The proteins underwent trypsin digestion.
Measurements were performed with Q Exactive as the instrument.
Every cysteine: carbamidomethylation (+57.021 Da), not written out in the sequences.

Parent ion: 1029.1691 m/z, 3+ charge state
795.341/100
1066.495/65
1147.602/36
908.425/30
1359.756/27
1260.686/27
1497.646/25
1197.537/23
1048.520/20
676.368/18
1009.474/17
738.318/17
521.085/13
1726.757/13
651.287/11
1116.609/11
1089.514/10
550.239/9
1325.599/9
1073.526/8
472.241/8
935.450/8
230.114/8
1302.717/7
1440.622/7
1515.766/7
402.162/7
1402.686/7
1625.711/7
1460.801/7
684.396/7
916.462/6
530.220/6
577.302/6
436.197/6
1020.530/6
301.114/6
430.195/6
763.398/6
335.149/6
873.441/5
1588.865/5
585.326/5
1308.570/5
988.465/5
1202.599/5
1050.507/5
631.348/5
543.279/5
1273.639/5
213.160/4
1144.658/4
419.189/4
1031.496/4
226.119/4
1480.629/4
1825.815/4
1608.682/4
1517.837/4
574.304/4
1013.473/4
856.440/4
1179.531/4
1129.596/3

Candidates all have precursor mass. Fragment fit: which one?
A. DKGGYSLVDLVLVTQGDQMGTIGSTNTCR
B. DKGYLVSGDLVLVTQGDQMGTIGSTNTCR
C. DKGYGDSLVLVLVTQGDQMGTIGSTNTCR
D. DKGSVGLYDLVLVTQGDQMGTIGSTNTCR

The peptide is DKGYLVSGDLVLVTQGDQMGTIGSTNTCR (B). Matching the b and y ions to the spectrum gives 25 for A, 27 for B, 25 for C and 25 for D.

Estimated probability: 99%
Fragment assignments: 213.160 (internal LV), 226.119 (b2-H2O), 230.114 (internal TQ), 301.114 (internal QGD), 335.149 (y2), 402.162 (internal TQGD), 436.197 (y3), 550.239 (y4), 574.304 (b11++), 577.302 (b5), 651.287 (y5), 676.368 (b6), 738.318 (y6), 763.398 (b7), 795.341 (y7), 908.425 (y8), 935.450 (b9), 1009.474 (y9), 1020.530 (a10), 1031.496 (b10-NH3), 1048.520 (b10), 1066.495 (y10), 1129.596 (b11-H2O), 1147.602 (b11), 1179.531 (y11-H2O), 1197.537 (y11), 1260.686 (b12), 1308.570 (y12-NH3), 1325.599 (y12), 1359.756 (b13), 1440.622 (y13), 1460.801 (b14), 1480.629 (y14-NH3), 1497.646 (y14), 1588.865 (b15), 1608.682 (y15-NH3), 1625.711 (y15), 1726.757 (y16), 1825.815 (y17)